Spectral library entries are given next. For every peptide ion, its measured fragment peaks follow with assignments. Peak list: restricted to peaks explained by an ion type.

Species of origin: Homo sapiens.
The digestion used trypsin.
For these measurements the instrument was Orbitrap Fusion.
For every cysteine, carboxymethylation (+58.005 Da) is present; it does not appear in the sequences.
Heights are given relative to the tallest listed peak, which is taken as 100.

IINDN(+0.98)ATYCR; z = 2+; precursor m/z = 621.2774
199.180 95.9% a2, 227.176 20.9% b2
600.245 34.5% y4, 671.284 60.2% y5
786.316 46.4% y6, 901.346 31.7% y7
1015.384 100.0% y8, 1128.459 14.2% y9
Posterior probability: 99%

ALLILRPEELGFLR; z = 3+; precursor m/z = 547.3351
120.080 4.7% immonium F, 157.133 41.7% a2
175.118 9.4% y1, 185.128 22.9% b2
199.180 12.8% int. LL-CO, 227.175 5.9% int. LL
270.192 2.3% y2-H2O, 271.176 3.4% y2-NH3
298.212 8.5% b3, 480.763 3.4% y8^2+
492.291 4.2% y4, 496.362 2.6% int. LILR
550.301 1.8% y9-NH3^2+, 558.817 6.9% y9^2+
605.376 3.9% y5, 615.356 49.5% y10^2+
663.380 2.5% y11-NH3^2+, 671.899 58.2% y11^2+
728.442 100.0% y12^2+, 734.421 2.1% y6
942.507 2.3% y8-H2O, 960.522 16.8% y8
1212.660 1.7% y10-NH3
Posterior probability: 99%